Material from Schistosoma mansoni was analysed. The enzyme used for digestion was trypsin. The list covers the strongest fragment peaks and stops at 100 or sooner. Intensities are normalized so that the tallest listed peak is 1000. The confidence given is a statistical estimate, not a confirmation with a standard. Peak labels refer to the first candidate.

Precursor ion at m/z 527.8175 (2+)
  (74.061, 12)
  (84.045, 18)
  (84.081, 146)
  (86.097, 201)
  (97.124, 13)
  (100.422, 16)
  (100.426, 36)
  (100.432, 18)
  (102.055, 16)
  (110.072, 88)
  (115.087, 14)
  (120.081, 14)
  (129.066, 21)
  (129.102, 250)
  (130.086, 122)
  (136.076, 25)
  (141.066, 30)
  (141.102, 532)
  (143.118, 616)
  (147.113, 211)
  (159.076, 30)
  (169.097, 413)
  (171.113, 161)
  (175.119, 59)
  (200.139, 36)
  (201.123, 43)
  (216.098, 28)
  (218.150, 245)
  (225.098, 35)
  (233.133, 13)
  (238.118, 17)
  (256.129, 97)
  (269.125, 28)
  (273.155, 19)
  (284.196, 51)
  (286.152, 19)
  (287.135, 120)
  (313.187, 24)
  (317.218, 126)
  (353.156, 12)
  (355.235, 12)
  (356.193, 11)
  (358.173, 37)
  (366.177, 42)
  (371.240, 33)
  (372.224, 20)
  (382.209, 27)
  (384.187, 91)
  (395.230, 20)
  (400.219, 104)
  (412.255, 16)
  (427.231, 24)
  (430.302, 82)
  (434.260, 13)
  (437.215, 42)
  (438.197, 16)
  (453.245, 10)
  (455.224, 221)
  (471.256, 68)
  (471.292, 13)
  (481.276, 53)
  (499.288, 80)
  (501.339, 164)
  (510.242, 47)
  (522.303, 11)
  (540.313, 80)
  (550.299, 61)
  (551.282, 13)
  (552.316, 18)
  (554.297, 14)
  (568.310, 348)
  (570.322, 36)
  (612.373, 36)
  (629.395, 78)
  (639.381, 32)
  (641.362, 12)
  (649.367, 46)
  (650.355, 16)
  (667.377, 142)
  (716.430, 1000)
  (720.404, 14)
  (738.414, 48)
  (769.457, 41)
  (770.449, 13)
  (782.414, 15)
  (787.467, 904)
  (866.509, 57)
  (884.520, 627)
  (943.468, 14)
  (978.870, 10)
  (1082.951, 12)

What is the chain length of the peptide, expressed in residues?
Residues: 11.

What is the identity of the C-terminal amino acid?
Lysine, written K.

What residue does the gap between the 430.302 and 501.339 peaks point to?
The gap equals 71.037 and corresponds to alanine (A), which has a residue mass of 71.037.

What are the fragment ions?
- 147.113: y1 +K
- 218.150: y2 +A
- 317.218: y3 +V
- 430.302: y4 +L
- 501.339: y5 +A
- 629.395: y6 +Q
- 716.430: y7 +S
- 787.467: y8 +A
- 884.520: y9 +P
- 171.113: b2 +AV
- 554.297: b6
- 738.414: b8 +AL
- 129.102: y1-H2O
- 130.086: y1-NH3
- 200.139: y2-H2O
- 201.123: y2-NH3
- 612.373: y6-NH3
- 769.457: y8-H2O
- 866.509: y9-H2O
- 720.404: b8-H2O
- 143.118: a2
- 141.066: int. AS-H2O
- 141.102: int. PA-CO
- 159.076: int. AS
- 169.097: int. PA
- 216.098: int. SQ
- 238.118: int. PAS-H2O
- 256.129: int. PAS
- 269.125: int. ASQ-H2O
- 284.196: int. ALV
- 287.135: int. ASQ
- 313.187: int. QAL
- 355.235: int. ALVA
- 358.173: int. ASQA
- 384.187: int. PASQ
- 400.219: int. SQAL
- 412.255: int. QALV
- 455.224: int. PASQA
- 568.310: int. PASQAL
- 84.045: Imm-Q-NH3
- 84.081: Imm-K-NH3
- 86.097: Imm-L/I

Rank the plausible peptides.
AVPASQALVAK, high

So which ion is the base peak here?
m/z 716.430, ion y7, the last 7 residues (SQALVAK), charge 1+.